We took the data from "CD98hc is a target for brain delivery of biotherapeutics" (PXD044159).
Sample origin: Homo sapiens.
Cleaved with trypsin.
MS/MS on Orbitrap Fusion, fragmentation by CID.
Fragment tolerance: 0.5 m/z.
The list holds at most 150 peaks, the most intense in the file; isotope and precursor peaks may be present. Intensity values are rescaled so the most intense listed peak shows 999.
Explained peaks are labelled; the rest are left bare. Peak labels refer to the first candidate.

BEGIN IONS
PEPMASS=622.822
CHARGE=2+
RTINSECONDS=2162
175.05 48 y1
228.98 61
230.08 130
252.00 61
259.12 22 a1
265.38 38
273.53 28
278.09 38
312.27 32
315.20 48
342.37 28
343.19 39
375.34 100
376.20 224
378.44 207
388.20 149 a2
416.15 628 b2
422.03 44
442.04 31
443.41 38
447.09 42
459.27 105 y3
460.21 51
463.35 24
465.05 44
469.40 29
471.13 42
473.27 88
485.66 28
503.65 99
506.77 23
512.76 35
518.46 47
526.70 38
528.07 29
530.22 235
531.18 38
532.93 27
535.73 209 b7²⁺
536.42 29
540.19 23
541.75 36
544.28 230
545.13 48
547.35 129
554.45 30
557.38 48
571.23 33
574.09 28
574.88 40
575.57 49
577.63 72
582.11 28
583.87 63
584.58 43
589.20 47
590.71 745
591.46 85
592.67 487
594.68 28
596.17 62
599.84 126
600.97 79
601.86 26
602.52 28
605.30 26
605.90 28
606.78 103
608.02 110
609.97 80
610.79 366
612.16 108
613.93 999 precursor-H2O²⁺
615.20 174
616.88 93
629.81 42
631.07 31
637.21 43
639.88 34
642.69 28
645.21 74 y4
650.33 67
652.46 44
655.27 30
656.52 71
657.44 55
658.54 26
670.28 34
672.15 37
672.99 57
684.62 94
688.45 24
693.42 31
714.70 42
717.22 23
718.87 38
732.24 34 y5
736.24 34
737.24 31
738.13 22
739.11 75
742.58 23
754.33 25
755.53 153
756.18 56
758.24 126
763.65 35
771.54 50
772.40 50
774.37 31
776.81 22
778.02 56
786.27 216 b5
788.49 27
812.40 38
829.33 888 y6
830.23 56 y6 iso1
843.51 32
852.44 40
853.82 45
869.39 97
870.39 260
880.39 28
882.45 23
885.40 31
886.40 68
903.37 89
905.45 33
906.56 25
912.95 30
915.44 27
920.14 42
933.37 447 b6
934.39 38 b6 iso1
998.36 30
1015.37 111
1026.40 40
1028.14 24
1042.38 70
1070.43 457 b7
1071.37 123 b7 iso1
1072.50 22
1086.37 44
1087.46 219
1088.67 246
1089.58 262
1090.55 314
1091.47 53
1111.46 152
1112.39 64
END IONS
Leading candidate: (+229.16)-GEPSWFHR
Probability correct: 0.85
Lower-ranked matches: something else (0.15)
Mods: a TMT 6/10/11-plex tag on the N-terminus | Elemental formula: C55[13C]4H82N15[15N]O14 | Theoretical neutral mass: 1243.6301 Da | Bond coverage: 6 of 7 | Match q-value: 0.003 | Taxon: Homo sapiens